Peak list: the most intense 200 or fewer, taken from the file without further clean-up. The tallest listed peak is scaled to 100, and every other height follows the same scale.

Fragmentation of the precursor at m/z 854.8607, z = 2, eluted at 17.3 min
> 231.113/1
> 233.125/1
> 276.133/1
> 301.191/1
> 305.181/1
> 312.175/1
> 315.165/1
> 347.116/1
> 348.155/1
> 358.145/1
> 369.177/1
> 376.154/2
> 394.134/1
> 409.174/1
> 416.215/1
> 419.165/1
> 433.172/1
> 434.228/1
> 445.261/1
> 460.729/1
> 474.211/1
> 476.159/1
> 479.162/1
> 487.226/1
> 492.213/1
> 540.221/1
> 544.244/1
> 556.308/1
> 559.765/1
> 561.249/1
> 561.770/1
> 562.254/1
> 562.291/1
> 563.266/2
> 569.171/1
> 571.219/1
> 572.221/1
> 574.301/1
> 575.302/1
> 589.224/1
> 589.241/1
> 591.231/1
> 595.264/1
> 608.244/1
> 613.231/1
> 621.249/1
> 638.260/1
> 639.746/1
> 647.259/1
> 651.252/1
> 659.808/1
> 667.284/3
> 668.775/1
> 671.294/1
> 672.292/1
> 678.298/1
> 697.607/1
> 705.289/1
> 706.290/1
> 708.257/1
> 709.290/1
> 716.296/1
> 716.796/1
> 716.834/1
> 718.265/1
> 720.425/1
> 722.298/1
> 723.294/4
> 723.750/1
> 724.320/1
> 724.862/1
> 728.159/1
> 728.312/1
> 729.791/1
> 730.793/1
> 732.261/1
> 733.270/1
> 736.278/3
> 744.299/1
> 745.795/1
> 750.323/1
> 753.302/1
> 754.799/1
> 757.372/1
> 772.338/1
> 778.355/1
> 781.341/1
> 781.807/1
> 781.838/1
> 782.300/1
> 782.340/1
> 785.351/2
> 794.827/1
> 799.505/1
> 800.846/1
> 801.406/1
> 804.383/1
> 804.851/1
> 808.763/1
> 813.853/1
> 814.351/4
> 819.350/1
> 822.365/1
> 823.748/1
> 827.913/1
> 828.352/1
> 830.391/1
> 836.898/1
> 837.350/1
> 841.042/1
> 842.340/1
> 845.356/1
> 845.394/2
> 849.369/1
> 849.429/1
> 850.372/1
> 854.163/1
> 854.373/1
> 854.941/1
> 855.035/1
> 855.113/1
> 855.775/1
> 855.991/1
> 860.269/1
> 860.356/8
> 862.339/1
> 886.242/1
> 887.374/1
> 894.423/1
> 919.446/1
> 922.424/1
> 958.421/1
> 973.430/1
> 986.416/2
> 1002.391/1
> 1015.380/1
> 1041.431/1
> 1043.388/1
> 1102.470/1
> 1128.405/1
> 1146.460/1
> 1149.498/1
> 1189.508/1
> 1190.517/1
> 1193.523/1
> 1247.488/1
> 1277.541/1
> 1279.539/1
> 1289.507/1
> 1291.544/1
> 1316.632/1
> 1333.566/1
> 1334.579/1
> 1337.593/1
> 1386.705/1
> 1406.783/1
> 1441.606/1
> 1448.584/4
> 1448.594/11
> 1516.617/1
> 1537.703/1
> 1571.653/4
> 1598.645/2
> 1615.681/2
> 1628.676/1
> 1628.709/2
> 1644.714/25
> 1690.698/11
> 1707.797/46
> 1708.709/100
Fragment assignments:
305.181  y3
434.228  y4
563.266  y5
723.294  y6
860.356  y7
973.430  y8
487.226  y8(2+)
1102.470  y9
1189.508  y10
595.264  y10(2+)
1333.566  y12
667.284  y12(2+)
1448.594  y13
781.341  y14(2+)
376.154  b3
433.172  b4
736.278  b7
849.369  b8
986.416  b9
1146.460  b10
638.260  b11(2+)
753.302  b13(2+)
781.807  b14(2+)
416.215  y4-18
705.289  y6-18
842.340  y7-18
716.296  y13-17(2+)
772.338  y14-18(2+)
358.145  b3-18
369.177  b4-64
589.224  b6-18
718.265  b7-18
922.424  b9-64
744.299  b13-18(2+)
348.155  a3
958.421  a9
1708.709  precursor
716.796  y13-17(2+) iso1
781.838  y14(2+) iso1
782.340  y14(2+) iso2
850.372  b8 iso1
1334.579  y12 iso1
Call: M[+15.9949]IDGSSEIHC[+57.0215]EETGK (99%)
Modified residues: oxidation on M1 and carbamidomethylation on C10
Chemical formula: C67H109N19O29S2
Calculated monoisotopic mass: 1707.7080 Da
Precursor mass error: -0.7 ppm
Share of listed intensity explained: 49%
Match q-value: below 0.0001
Observed mass: 1707.707 Da
Residues the ladder does not order: none

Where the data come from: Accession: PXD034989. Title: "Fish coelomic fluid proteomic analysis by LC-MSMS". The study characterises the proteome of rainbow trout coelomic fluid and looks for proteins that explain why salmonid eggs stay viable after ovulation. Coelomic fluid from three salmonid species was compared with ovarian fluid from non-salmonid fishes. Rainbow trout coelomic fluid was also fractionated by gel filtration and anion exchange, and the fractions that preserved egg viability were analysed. The proteins underwent trypsin digestion. The mass spectrometer used for acquisition was timsTOF Pro.